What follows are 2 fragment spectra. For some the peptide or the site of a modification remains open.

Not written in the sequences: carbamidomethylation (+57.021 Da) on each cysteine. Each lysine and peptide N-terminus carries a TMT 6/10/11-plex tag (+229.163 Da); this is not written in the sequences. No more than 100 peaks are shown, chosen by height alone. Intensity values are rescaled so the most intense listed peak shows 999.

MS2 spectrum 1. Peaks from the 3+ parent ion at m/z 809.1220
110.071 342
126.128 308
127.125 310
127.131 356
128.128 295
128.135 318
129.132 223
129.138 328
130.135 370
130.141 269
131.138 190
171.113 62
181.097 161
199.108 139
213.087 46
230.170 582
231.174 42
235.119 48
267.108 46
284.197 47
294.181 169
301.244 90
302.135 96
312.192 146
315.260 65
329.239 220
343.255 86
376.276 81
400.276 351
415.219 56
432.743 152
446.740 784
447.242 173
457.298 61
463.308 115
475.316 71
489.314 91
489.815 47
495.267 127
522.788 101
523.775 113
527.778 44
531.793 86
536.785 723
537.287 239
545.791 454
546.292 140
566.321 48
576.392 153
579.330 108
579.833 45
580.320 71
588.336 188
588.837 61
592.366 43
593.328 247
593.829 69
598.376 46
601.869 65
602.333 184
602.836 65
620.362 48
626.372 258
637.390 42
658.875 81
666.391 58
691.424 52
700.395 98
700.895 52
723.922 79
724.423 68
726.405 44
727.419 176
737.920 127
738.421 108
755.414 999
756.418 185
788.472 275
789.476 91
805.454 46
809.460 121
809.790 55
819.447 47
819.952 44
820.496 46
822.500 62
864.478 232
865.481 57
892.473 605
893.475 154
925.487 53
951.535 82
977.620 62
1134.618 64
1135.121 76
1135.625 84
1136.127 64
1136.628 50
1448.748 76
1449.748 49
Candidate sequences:
* LNYKPQEE[+14.0157]YPDLSK (0.65)
* LNYKPQE[+14.0157]EYPDLSK (0.25)
The peaks do not settle the modification site.
Species: Mus musculus
Precursor neutral mass: 2424.344 Da
Ion assignments for the first candidate:
ion	m/z
reporter ion	126.128
reporter ion	127.125
reporter ion	127.131
reporter ion	128.128
reporter ion	128.135
reporter ion	129.132
reporter ion	129.138
reporter ion	130.135
reporter ion	130.141
reporter ion	131.138
intact tag	230.170
intact tag 13C	231.174
a1	315.260
b1	343.255
y1	376.276
b2	457.298
y2	463.308
b4++	489.314
b4++ 13C	489.815
y3	576.392
a3	592.366
b6++	601.869
b3	620.362
b7++	666.391
y4	691.424
b8++	737.920
b8++ 13C	738.421
y5	788.472
y5 13C	789.476
b9++	819.447
b9++ 13C	819.952
b11++	925.487
y6	951.535
b4	977.620
y10	1448.748
y10 13C	1449.748

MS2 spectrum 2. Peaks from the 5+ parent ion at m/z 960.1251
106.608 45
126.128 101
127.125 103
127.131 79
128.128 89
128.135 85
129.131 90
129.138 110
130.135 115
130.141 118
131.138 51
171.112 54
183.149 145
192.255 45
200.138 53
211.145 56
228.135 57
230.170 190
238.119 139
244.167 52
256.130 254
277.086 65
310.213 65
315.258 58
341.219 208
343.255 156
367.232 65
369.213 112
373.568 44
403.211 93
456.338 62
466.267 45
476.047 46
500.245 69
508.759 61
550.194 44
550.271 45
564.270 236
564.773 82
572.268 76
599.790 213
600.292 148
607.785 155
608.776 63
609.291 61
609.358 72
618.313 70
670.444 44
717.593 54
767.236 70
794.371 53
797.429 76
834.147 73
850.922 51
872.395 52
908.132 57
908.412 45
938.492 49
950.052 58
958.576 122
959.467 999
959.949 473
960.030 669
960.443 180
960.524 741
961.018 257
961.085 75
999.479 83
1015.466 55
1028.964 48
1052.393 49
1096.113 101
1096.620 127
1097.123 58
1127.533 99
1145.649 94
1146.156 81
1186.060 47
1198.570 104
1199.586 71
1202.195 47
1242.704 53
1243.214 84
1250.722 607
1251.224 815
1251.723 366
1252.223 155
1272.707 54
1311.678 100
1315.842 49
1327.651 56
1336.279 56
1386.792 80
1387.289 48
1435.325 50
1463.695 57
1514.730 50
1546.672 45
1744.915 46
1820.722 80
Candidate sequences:
* HLEGMSDQAIM[+15.9949]ELNLPTGIPIVYELDQNLKPTKPMR picked at isotope +1 (0.80)
* HLEGMSDQAIM[+15.9949]ELN[+0.9840]LPTGIPIVYELDQNLKPTKPMR (0.05)
* none of these (0.15)
Species: Mus musculus
Precursor neutral mass: 4795.589 Da (M+1 peak)
Ion assignments for the first candidate:
ion	m/z
reporter ion	126.128
reporter ion	127.125
reporter ion	127.131
reporter ion	128.128
reporter ion	128.135
reporter ion	129.131
reporter ion	129.138
reporter ion	130.135
reporter ion	130.141
reporter ion	131.138
intact tag	230.170
internal PTG-H2O	238.119
internal PTG	256.130
internal PIV	310.213
internal LNL	341.219
b1	367.232
internal LPTG	369.213
y3	403.211
internal PTGIP	466.267
b7++	500.245
b8++	564.270
b8++ 13C	564.773
b9++	599.790
b9++ 13C	600.292
b3	609.358
b12++	794.371
b5	797.429
y17+++	834.147
b13++	850.922
y12++	950.052
b7	999.479
y14++	1096.113
y14++ 13C	1096.620
y14++ 13C2	1097.123
b8	1127.533
y15++	1145.649
y15++ 13C	1146.156
b9	1198.570
b9 13C	1199.586
y16++	1202.195
y17++	1250.722
y17++ 13C	1251.224
y17++ 13C2	1251.723
y17++ 13C3	1252.223
b10	1311.678
y7	1315.842

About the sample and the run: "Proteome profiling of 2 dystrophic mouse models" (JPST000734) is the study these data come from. organism=Mus musculus. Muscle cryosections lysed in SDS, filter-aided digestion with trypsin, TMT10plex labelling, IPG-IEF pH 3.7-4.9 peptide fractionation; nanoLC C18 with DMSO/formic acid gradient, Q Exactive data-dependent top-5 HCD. The sample: strain: C57BL/6 background; material: tibialis anterior muscle; health: mixed: healthy and Duchenne muscular dystrophy models; time: 80 weeks of age; multiplexed genotypes: wild type, mdx, mdx52 (3 mice each). Cleaved with trypsin. The spectra come from Q Exactive, and fragmentation was by HCD.